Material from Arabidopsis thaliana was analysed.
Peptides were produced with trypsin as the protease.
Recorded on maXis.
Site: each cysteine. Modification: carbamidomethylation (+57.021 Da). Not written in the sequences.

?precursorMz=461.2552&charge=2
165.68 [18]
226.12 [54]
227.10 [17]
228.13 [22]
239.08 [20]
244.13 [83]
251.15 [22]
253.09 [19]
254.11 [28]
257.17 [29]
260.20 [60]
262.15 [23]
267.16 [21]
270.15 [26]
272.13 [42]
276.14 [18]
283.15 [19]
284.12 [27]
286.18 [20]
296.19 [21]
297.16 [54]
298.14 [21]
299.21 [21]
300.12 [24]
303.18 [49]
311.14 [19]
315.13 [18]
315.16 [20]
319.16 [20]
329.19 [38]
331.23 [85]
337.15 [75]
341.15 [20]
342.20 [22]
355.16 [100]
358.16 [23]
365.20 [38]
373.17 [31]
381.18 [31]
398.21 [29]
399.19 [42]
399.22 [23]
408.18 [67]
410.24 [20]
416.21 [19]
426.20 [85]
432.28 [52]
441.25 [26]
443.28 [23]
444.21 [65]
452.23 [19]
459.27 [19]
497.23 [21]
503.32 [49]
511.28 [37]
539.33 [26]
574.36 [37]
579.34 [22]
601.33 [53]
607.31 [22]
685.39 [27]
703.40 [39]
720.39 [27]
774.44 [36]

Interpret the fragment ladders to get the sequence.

The precursor appears at m/z 461.2552 with charge 2+; its neutral mass is 920.496 Da.

In the y series, reading runs from the C-terminus and begins at water plus a proton (19.018):
y2 260.20: +241.18 = perhaps K + L/I (order unknown)
y3 331.23: +71.03 = A
y4 432.28: +101.05 = T
y5 503.32: +71.04 = A
y6 574.36: +71.04 = A
y7 703.40: +129.04 = E
y8 774.44: +71.04 = A
The gap from the last y ion to the whole peptide (MH+) is 147.06, which corresponds to F

Partial sequence: FAEAATA<gap 241.18>.

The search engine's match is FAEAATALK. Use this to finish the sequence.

LK accounts for the 241.18 gap (calc. 241.179).
The whole peptide comes to 920.497 Da, against 920.496 measured.

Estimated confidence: near certain, 99%
Matched peaks: y3 = 331.23, y2 = 260.20, y4 = 432.28, y5 = 503.32, y7 = 703.40, y6 = 574.36, y8 = 774.44, y7-H2O = 685.39